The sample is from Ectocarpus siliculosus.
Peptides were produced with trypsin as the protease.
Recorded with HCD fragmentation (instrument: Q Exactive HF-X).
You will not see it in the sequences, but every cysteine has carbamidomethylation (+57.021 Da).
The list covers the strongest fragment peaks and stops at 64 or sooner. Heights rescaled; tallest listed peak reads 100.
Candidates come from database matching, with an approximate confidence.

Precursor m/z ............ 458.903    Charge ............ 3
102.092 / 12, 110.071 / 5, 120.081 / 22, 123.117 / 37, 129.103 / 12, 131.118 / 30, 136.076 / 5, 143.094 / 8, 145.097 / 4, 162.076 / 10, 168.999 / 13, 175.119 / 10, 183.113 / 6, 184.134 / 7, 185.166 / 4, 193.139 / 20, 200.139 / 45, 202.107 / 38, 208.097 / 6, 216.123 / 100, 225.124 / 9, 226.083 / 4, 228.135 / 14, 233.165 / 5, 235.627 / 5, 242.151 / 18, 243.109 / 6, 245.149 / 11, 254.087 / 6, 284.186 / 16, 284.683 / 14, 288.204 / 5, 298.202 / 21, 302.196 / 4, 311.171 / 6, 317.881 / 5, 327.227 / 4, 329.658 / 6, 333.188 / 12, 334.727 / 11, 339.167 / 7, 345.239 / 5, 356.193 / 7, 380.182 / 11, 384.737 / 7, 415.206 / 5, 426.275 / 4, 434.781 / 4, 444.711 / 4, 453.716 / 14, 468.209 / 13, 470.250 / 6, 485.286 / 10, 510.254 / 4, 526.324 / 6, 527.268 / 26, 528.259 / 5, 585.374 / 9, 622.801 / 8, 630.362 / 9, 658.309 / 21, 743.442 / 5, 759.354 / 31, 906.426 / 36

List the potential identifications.
LQNIFTMGHGTR
ID confidence: 99%
Other possibilities: none close

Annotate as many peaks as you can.
175.119 is y1; 333.188 is y3; 470.250 is y4; 235.627 is y4 2+; 527.268 is y5; 658.309 is y6; 329.658 is y6 2+; 759.354 is y7; 380.182 is y7 2+; 906.426 is y8; 453.716 is y8 2+; 510.254 is y9 2+; 242.151 is b2; 356.193 is b3; 444.711 is y8-H2O 2+; 622.801 is y11-NH3 2+; 225.124 is b2-NH3; 339.167 is b3-NH3; 110.071 is immonium H; 120.081 is immonium F

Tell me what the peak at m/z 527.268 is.
Peak at m/z 527.268, assigned y5: the last 5 residues (GHGTR), charge 1+.